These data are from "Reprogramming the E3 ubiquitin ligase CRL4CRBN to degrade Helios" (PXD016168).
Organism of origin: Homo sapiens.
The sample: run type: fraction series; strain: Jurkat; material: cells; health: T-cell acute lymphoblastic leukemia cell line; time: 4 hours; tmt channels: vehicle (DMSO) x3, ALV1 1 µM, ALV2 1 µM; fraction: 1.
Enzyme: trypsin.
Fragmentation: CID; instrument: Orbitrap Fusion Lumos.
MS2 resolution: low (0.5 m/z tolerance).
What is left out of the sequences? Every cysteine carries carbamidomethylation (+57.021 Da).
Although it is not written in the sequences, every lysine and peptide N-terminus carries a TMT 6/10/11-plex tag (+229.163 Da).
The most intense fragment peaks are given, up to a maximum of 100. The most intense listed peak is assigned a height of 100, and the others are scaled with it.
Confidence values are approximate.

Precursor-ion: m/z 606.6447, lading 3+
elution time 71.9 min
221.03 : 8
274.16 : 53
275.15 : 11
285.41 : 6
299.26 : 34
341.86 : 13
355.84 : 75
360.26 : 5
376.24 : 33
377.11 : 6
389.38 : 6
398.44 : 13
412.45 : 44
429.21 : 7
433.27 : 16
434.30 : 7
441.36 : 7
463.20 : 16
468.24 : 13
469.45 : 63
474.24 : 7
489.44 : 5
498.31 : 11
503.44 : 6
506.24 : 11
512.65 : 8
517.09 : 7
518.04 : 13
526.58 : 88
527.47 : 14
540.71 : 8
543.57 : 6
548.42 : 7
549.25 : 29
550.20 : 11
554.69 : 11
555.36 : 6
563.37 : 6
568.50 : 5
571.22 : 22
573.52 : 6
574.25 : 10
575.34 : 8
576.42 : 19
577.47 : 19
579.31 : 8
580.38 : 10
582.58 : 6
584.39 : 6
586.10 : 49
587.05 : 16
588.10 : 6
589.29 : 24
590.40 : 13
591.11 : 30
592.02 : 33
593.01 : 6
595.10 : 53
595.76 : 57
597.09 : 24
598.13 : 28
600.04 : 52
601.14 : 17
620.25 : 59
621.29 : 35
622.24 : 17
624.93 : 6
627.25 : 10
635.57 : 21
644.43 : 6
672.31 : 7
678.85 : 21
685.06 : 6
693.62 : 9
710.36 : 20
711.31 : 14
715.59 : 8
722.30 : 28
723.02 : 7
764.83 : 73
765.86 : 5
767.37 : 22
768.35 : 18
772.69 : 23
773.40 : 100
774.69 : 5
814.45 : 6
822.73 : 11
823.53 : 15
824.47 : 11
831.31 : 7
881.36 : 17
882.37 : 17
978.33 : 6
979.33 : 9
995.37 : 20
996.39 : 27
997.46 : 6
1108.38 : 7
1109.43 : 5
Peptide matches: {"THELLNNFACDVR": "near certain, 99%"}
Mods: only the fixed ones | Chemical formula: C75[13C]4H125N22[15N]O24S | Bonds covered: 11 of 12 | Source protein: Pseudouridylate synthase PUS7L (PUS7L, Q9H0K6) | Order not fixed by the main ion series: T1-H2
Peak identities: 274.16 (y2) | 299.26 (b3(2+)) | 355.84 (b4(2+)) | 389.38 (y3) | 412.45 (b5(2+)) | 441.36 (y7(2+)) | 468.24 (b2) | 469.45 (b6(2+)) | 498.31 (y8(2+)) | 526.58 (b7(2+)) | 549.25 (y4) | 550.20 (y4 M+1) | 554.69 (y9(2+)) | 579.31 (b3-18) | 600.04 (b8(2+)) | 620.25 (y5) | 635.57 (b9(2+)) | 710.36 (b4) | 715.59 (b10(2+)) | 767.37 (y6) | 822.73 (b12(2+)) | 823.53 (b5) | 881.36 (y7) | 995.37 (y8) | 1108.38 (y9) | 1109.43 (y9 M+1)